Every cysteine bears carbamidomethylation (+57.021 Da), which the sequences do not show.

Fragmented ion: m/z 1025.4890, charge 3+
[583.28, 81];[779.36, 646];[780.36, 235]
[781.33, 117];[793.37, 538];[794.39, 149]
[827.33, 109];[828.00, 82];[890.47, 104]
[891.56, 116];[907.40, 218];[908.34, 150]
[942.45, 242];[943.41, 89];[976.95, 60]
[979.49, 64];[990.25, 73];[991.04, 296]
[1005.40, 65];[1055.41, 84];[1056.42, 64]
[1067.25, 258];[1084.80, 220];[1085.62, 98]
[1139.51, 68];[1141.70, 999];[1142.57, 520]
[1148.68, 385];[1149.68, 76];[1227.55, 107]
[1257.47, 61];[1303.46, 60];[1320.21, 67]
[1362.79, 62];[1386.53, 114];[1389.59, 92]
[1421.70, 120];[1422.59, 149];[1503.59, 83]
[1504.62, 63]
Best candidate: EQPDPLINPGTMQPAVESDLYPVFCEK
Reliability: 0.90
Modified residues: only the fixed ones | Elemental formula: C136H208N32O45S2 | Error: +1.3 ppm | Matched intensity: 72% | Residues the ladder does not order: E1-D4, P5-I7, P9-M12, P14-V16, S18-D19, P22-V23, C25-K27
Labelled peaks:
[583.28, 81] (y4);[779.36, 646] (y6);[780.36, 235] (y6 isotope)
[781.33, 117] (?);[793.37, 538] (b7);[794.39, 149] (b7 isotope)
[827.33, 109] (y14++);[828.00, 82] (?);[890.47, 104] (b8-NH3)
[891.56, 116] (y15++);[907.40, 218] (b8);[908.34, 150] (b8 isotope)
[942.45, 242] (y7);[943.41, 89] (y7 isotope);[976.95, 60] (?)
[979.49, 64] (?);[990.25, 73] (?);[991.04, 296] (?)
[1005.40, 65] (?);[1055.41, 84] (y8);[1056.42, 64] (y8 isotope)
[1067.25, 258] (b20++);[1084.80, 220] (y19++);[1085.62, 98] (?)
[1139.51, 68] (b21-H2O++);[1141.70, 999] (y20++);[1142.57, 520] (?)
[1148.68, 385] (b21++);[1149.68, 76] (?);[1227.55, 107] (?)
[1257.47, 61] (y10);[1303.46, 60] (y23++);[1320.21, 67] (b24++)
[1362.79, 62] (?);[1386.53, 114] (y11);[1389.59, 92] (?)
[1421.70, 120] (b13);[1422.59, 149] (?);[1503.59, 83] (?)
[1504.62, 63] (?)

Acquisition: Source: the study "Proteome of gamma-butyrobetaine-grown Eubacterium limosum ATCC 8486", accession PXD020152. Biological source: Eubacterium limosum. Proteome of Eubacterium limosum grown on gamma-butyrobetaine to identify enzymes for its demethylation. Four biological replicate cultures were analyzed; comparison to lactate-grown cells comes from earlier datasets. Enzyme used for proteolysis: trypsin. Recorded on Orbitrap Fusion. The fragment scans are low resolution (about ±0.5 m/z).